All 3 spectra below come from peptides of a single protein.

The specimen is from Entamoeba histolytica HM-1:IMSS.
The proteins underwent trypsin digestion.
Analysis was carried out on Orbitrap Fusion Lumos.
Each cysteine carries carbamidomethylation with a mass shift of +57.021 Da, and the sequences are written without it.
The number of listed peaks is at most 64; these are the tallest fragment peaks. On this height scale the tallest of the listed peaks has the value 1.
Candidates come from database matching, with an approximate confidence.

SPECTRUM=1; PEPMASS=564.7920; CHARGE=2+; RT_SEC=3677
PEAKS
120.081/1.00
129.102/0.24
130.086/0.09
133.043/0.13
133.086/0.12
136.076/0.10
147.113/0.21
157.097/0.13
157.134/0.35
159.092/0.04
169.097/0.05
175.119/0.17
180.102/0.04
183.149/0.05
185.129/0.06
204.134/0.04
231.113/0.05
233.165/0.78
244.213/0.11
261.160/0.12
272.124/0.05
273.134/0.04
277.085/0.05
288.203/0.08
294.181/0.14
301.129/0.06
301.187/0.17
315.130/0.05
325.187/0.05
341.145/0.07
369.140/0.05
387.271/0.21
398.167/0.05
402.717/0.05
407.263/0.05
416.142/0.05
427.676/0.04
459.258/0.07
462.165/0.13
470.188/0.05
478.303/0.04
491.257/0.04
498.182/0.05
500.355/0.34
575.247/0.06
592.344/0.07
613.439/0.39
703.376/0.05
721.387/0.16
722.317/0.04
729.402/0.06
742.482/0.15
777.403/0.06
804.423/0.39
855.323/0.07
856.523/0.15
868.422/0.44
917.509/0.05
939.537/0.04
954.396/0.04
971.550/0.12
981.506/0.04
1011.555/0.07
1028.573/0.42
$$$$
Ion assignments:
y1 147.113
y2 294.181
y3 407.263
y4 478.303
y5 592.344
y6 721.387
y7 868.422
y8 981.506
y8 2+ 491.257
b2 261.160
b6 722.317
y1-H2O 129.102
y1-NH3 130.086
y6-H2O 703.376
y7-CH4SO 804.423
y8-CH4SO 917.509
y8-CH4SO 2+ 459.258
a2 233.165
int ENA 315.130
int M(+15.99)ENA 462.165
immonium F 120.081
Call: FIM(+15.99)ENALFK
Reliability: 99%
Likely interfering peptide: VGDNELIVLR, charge 2, m/z 564.33; its peaks: b2 157.097, y1 175.119, b3 272.124, y2 288.203, y3 387.271, y4 500.355, y5 613.439, y6 742.482, y7 856.523, y8 971.550, y9 1028.573

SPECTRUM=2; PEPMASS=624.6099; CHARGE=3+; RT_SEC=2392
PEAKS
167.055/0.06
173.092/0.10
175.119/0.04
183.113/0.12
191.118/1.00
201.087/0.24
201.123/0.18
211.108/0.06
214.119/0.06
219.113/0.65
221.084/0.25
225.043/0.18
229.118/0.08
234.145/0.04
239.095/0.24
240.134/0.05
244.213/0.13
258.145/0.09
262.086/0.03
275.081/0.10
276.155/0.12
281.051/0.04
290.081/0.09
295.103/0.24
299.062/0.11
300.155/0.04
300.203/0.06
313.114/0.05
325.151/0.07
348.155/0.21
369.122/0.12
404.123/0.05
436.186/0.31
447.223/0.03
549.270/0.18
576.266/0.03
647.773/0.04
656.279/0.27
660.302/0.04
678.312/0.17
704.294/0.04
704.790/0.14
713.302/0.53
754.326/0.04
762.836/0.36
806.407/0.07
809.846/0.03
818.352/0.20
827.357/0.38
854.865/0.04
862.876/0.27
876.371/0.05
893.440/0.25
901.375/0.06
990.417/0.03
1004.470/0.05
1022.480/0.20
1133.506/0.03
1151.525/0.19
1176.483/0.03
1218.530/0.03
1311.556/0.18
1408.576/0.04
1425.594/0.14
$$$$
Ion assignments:
y2 276.155
y3 436.186
y4 549.270
y5 678.312
y6 806.407
y7 893.440
y8 1022.480
y9 1151.525
y9 2+ 576.266
y10 1311.556
y10 2+ 656.279
y11 1425.594
y11 2+ 713.302
y12 2+ 762.836
y13 2+ 827.357
y14 2+ 862.876
b2 219.113
b3 348.155
b4 447.223
y2-H2O 258.145
y5-H2O 660.302
y8-H2O 1004.470
y9-H2O 1133.506
y10-NH3 2+ 647.773
y11-NH3 1408.576
y11-H2O 2+ 704.294
y11-NH3 2+ 704.790
y12-NH3 2+ 754.326
y13-H2O 2+ 818.352
a2 191.118
int AE-CO 173.092
int AE 201.087
int EV-CO 201.123
int EV-H2O 211.108
int VN 214.119
int EV 229.118
int CE-CO 262.086
int NC 275.081
int CE 290.081
int AEV 300.155
int NCE 404.123
Call: FAEVNCEESKEICEK
Reliability: 99%

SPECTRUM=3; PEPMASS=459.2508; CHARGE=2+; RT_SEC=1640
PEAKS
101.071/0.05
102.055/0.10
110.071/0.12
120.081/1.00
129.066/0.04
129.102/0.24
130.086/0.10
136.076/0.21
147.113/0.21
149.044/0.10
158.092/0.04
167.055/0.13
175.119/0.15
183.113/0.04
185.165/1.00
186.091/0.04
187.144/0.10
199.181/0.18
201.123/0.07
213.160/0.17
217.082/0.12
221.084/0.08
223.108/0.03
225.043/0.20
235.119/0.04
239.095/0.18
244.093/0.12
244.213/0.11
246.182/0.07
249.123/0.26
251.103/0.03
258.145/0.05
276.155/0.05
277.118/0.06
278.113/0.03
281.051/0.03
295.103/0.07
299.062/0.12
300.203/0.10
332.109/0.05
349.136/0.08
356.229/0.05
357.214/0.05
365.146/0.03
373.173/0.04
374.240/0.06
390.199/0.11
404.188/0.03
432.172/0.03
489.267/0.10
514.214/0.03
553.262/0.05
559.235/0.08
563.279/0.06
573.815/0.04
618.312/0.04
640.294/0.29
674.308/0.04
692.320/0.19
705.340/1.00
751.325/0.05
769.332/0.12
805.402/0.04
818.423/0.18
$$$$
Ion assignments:
y1 147.113
y2 246.182
y3 374.240
y4 489.267
y5 618.312
y6 705.340
y7 818.423
b2 213.160
y1-H2O 129.102
y1-NH3 130.086
y3-H2O 356.229
y3-NH3 357.214
a2 185.165
int SED 332.109
immonium Q 101.071
immonium E 102.055
Call: VISEDQVK
Reliability: 99%

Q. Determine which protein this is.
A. protein disulfide-isomerase (EHI_110350, C4LU87).

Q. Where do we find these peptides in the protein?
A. FAEVNCEESKEICEK (80-94), VISEDQVK (285-292), FIMENALFK (461-469).

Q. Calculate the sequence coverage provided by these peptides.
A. 32 of 504 residues; coverage 6%.